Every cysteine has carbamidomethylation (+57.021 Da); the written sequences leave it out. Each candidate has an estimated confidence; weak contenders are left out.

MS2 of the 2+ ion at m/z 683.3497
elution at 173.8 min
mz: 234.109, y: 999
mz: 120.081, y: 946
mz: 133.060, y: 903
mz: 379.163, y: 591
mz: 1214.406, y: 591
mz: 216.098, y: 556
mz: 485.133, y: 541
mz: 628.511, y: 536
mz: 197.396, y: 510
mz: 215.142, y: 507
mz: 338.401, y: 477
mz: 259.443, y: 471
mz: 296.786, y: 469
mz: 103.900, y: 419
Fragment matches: 133.060 y1+ +N, 234.109 y2+ +T, 216.098 b2+ +SQ, 379.163 b3+ +Y
Ranking:
1. SQYLDDIAILTN | 0.85
Mods: none; Formula: C60H96N14O22; Error: +1.8 ppm; Explained intensity: 36%; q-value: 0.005; Peptide ends: one end was not made by the enzyme

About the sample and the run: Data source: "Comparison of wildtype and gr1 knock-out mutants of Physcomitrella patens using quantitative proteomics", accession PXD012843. Sample origin: Physcomitrium patens. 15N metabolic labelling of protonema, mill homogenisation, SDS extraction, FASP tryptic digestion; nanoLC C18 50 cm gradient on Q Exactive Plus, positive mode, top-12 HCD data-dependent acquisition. Sample details: material: protonema; treatment: high light; time: 1 h; mixed genotypes: wild type background (plastid roGFP2 sensor line) and gr1 knockout. Digestion of the proteins employed trypsin. Fragmentation | HCD.